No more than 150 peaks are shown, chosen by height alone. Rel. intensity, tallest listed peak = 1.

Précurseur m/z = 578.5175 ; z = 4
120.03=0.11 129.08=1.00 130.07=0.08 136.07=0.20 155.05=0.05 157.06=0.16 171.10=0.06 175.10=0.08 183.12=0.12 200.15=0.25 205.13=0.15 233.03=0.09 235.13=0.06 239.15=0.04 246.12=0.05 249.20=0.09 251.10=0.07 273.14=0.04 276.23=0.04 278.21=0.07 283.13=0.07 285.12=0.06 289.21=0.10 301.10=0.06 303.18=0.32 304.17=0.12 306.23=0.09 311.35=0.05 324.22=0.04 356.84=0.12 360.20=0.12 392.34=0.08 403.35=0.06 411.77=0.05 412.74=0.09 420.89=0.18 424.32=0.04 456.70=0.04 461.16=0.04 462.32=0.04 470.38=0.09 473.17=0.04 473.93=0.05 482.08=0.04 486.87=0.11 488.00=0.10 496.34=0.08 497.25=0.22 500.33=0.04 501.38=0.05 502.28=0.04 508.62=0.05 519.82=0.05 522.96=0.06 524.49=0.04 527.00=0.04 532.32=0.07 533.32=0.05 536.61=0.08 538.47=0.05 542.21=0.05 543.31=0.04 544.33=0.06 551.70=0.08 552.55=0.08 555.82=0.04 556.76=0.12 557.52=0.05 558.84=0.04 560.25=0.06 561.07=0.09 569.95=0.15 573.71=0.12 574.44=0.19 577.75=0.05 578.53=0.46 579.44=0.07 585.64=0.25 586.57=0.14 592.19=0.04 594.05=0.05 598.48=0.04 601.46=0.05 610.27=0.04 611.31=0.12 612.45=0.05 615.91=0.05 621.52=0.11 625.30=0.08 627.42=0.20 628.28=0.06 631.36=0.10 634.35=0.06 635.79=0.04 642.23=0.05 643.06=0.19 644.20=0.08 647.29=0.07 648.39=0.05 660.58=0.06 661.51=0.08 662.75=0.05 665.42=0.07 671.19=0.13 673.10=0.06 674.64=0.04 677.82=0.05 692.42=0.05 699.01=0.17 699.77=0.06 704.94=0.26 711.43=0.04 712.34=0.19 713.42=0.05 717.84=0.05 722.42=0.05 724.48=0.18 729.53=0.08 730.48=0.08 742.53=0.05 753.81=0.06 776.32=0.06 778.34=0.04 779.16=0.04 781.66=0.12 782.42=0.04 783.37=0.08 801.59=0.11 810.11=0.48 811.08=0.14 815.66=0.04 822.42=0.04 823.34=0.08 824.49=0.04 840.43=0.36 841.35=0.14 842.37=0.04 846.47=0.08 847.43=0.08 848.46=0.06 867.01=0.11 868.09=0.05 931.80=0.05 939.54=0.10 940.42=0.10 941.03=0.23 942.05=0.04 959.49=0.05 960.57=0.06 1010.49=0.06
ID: AKTMFC(+57.02)DHAFYVGATNHNAR (high)
Modified residues: carbamidomethylation on C6 | Elemental formula: C100H147N31O29S2 | Monoisotopic mass: 2310.0422 Da | Mass error: -0.6 ppm | Bonds covered: 15 of 19 | Precursor neutral mass: 2310.041 Da | Stretches of unproven order: A1-K2, M4-F5, C6-D7, F10-Y11
Interpreted peaks:
m/z 175.10: y1
m/z 246.12: y2
m/z 360.20: y3
m/z 497.25: y4
m/z 249.20: y4++
m/z 611.31: y5
m/z 306.23: y5++
m/z 712.34: y6
m/z 356.84: y6++
m/z 783.37: y7
m/z 392.34: y7++
m/z 840.43: y8
m/z 420.89: y8++
m/z 939.54: y9
m/z 470.38: y9++
m/z 625.30: y11++
m/z 729.53: y13++
m/z 867.01: y15++
m/z 671.19: y17+++
m/z 704.94: y18+++
m/z 200.15: b2
m/z 301.10: b3
m/z 496.34: b8++
m/z 157.06: y1-H2O
m/z 823.34: y8-NH3
m/z 183.12: b2-NH3
m/z 120.03: immonium F
m/z 136.07: immonium Y
m/z 612.45: y5 isotope
m/z 713.42: y6 isotope
m/z 824.49: y8-NH3 isotope
m/z 841.35: y8 isotope

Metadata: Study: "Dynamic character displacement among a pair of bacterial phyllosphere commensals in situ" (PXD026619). The study's record names Rhizobium sp. Leaf68 and Sphingomonas sp. Leaf257. The peptides result from digestion with trypsin. Recorded with HCD fragmentation (instrument: Orbitrap Fusion). Expect fragment mass errors of up to 0.5 m/z.